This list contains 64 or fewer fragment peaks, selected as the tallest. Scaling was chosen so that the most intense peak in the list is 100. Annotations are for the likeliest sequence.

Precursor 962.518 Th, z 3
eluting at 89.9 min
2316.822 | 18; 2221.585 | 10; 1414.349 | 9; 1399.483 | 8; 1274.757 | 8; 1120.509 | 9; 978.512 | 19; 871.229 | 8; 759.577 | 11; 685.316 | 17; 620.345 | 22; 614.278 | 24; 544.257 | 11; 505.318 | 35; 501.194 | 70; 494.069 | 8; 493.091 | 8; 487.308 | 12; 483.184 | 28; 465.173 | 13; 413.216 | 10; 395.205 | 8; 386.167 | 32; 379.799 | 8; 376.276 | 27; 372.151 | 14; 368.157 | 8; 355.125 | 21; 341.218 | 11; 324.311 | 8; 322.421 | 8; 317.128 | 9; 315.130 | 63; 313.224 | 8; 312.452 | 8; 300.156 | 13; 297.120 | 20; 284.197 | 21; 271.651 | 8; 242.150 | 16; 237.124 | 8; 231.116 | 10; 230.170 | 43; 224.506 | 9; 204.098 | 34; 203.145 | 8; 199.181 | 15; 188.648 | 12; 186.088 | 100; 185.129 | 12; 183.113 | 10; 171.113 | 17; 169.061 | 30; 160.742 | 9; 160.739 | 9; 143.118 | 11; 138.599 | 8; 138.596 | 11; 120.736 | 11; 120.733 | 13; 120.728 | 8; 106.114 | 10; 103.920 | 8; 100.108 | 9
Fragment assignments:
169.061 → b2-H2O
230.170 → intact tag
242.150 → internal GLA
284.197 → internal LIG
297.120 → b3-H2O
300.156 → internal ADI
315.130 → b3
317.128 → internal MGQ
341.218 → internal NLI
368.157 → b4-H2O
372.151 → internal GQAD
376.276 → y1
386.167 → b4
413.216 → internal GQNL
483.184 → b5-H2O
487.308 → y2-H2O
501.194 → b5
505.318 → y2
614.278 → b6
620.345 → y3
685.316 → b7
978.512 → y6
Suggested sequence: [+42.0106]-SGQADIALIGLAVMGQNLILNMDEK[+229.1629]
Match probability: 90%
Not ruled out: n/a
Mods: acetylation on the N-terminus and a TMT 6/10/11-plex tag on K25 | Theoretical neutral mass: 2884.5241 Da | Share of listed intensity explained: 50% | Bonds covered: 9 of 24 | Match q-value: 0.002

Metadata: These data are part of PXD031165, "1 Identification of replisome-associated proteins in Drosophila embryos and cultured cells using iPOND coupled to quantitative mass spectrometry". The analysed material came from Drosophila melanogaster. Sample details: material: whole embryos; time: 3-5 h after egg laying (post-MZT); extract: iPOND streptavidin pull-down of EdU-labelled nascent chromatin; multiplexed conditions: EdU pulse and thymidine chase replicates. The enzyme used for digestion was trypsin. The fragmentation method was HCD.